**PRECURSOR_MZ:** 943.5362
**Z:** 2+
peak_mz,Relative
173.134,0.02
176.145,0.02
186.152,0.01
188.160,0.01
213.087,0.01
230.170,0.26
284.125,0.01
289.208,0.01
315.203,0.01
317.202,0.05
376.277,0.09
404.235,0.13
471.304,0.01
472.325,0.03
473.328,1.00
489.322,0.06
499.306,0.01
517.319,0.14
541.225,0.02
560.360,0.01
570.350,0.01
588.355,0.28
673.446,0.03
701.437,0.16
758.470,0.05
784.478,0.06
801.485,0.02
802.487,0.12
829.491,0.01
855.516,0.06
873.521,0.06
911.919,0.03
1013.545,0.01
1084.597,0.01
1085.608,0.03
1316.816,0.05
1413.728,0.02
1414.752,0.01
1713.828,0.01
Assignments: 376.277 -> y1 +K[TMT6plex] | 473.328 -> y2 +P | 1013.545 -> y8 | 317.202 -> b1 +[TMT6plex]-S | 404.235 -> b2 +S | 517.319 -> b3 +I | 588.355 -> b4 +A | 701.437 -> b5 +L | 802.487 -> b6 +T | 873.521 -> b7 +A | 1085.608 -> b9 +PD | 1413.728 -> b13 | 499.306 -> b3-H2O | 570.350 -> b4-H2O | 784.478 -> b6-H2O | 855.516 -> b7-H2O | 289.208 -> a1 | 489.322 -> a3 | 560.360 -> a4 | 673.446 -> a5 | 213.087 -> internal PD | 284.125 -> internal APD | 541.225 -> internal PDAAAD | 230.170 -> tag ion
Likeliest peptide: [TMT6plex]-SSIALTAPDAAADPK[TMT6plex]
Reliability: very high, 99%
Mass error: +0.9 ppm; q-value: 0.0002; Protein match: AT-rich interactive domain-containing protein 1B (ARID1B, Q8NFD5); Residues: 1831-1845; Measured neutral mass: 1885.058 Da; Residues whose order the peaks leave open: P8-D9, A10-D13

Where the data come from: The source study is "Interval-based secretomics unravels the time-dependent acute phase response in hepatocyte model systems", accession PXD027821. The sample derives from Homo sapiens. The sample: material: secretome (cell culture supernatant). Digestion: trypsin. MS used: Q Exactive.